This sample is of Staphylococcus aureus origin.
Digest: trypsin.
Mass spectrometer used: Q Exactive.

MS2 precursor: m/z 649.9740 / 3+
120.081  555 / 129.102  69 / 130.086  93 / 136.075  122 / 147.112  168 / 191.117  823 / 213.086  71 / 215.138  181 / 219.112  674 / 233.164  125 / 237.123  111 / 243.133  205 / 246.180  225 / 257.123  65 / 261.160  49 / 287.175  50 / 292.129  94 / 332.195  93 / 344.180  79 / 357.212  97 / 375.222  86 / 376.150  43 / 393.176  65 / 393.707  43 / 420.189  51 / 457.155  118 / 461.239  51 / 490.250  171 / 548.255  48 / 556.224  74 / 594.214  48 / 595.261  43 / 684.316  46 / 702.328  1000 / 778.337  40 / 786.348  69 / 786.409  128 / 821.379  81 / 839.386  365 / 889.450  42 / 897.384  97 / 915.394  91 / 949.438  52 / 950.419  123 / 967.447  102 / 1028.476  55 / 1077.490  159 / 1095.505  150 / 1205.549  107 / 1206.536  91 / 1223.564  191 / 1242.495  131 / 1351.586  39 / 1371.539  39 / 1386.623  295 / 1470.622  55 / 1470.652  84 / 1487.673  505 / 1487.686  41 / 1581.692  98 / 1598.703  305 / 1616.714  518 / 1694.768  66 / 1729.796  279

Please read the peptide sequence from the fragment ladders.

The uncharged mass of the precursor at m/z 649.9740 (3+) is 1946.900 Da.

y series, reading in from the C-terminus, initial value water plus a proton (19.018):
y1 147.112: +128.094 = K
y2 246.180: +99.068 = V
y3 375.222: +129.042 = E
y4 490.250: +115.028 = D
y6 702.328: +212.078 = a gap that fits D + P (order open)
y7 839.386: +137.058 = H
y8 967.447: +128.061 = Q
y9 1095.505: +128.058 = Q
y10 1223.564: +128.059 = Q
y11 1386.623: +163.059 = Y
y12 1487.673: +101.050 = T
y13 1616.714: +129.041 = E
y14 1729.796: +113.082 = L/I
Final y -> MH+: 218.11 = a gap that fits A + F (order open)

We read the b series from the N-terminus, starting from a proton (1.007):
b2 219.112: +218.105 = a gap that fits A + F (order open)
b3 332.195: +113.083 = L/I
b4 461.239: +129.044 = E

Putting the steps together: (218.105 Da)LETYQQQH(212.078 Da)DEVK. This is not a full sequence. L = Leu or Ile.

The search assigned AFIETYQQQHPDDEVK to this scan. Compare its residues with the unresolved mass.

The gap of 218.105 is AF, calculated 218.106.
The gap of 212.078 is PD, calculated 212.080.
The whole peptide comes to 1946.901 Da, against 1946.900 measured.

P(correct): 99%
Fragment assignments: 120.08 is immonium F; 129.10 is y(1)-H2O; 130.09 is y(1)-NH3; 136.08 is immonium Y; 147.11 is y(1); 191.12 is a(2); 213.09 is internal-PD; 215.14 is internal-IE-CO; 219.11 is b(2); 233.16 is internal-FI-CO; 243.13 is internal-IE; 246.18 is y(2); 257.12 is internal-QQ; 261.16 is internal-FI; 292.13 is internal-YQ; 332.20 is b(3); 344.18 is internal-IET; 357.21 is y(3)-H2O; 375.22 is y(3); 393.18 is internal-TYQ; 420.19 is internal-YQQ; 457.16 is internal-PDDE; 461.24 is b(4); 490.25 is y(4); 548.26 is y(9) 2+; 556.22 is internal-PDDEV; 684.32 is y(6)-H2O; 702.33 is y(6); 778.34 is b(13)-H2O 2+; 821.38 is y(7)-H2O; 839.39 is y(7); 949.44 is y(8)-H2O; 950.42 is y(8)-NH3; 967.45 is y(8); 1077.49 is y(9)-H2O; 1095.51 is y(9); 1205.55 is y(10)-H2O; 1206.54 is y(10)-NH3; 1223.56 is y(10); 1386.62 is y(11); 1470.65 is y(12)-NH3; 1487.67 is y(12); 1598.70 is y(13)-H2O; 1616.71 is y(13); 1729.80 is y(14)